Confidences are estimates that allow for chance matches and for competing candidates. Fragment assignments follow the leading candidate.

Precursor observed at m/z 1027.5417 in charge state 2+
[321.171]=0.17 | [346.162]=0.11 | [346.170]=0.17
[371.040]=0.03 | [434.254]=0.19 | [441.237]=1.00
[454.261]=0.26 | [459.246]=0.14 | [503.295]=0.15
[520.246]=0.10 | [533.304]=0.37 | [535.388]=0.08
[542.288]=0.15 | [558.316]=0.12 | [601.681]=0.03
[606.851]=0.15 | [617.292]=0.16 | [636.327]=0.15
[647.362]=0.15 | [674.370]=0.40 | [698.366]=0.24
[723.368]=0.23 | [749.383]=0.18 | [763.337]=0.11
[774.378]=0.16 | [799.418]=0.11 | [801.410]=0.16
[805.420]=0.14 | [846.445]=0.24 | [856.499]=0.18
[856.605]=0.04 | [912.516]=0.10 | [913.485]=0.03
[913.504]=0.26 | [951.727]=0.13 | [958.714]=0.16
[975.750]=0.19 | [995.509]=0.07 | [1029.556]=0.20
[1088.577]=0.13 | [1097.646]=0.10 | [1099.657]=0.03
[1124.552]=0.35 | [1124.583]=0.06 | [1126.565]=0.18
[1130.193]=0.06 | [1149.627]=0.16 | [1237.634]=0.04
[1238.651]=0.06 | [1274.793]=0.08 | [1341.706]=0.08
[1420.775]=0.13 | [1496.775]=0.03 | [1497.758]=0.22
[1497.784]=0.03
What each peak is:
441.237 → b4-18
533.304 → y4
1124.552 → y9
698.366 → b7-18
846.445 → y15-17^2
749.383 → y6
459.246 → b4
558.316 → b5
799.418 → b8-18
346.162 → b3
912.516 → b9-18
1237.634 → y10
1497.784 → y13 13C
1496.775 → y13
Potential peptides:
  [Acetyl]-TTTLVSATIFDLSEVLC[Propionamide]K - 90%
Modifications: acetylation on the N-terminus and propionamide on C17 | Elemental formula: C91H152N20O31S | Theoretical neutral mass: 2053.0653 Da | Error: +1.7 ppm | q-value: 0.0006 | Measured neutral mass: 2053.069 Da

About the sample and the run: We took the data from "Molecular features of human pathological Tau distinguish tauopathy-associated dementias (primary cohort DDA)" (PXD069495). organism=Homo sapiens. Sample conditions: material: cerebral cortex; clinical group: chronic traumatic encephalopathy; extract: sarkosyl-insoluble fraction. The peptides result from digestion with trypsin. Mass spectrometer: timsTOF Pro.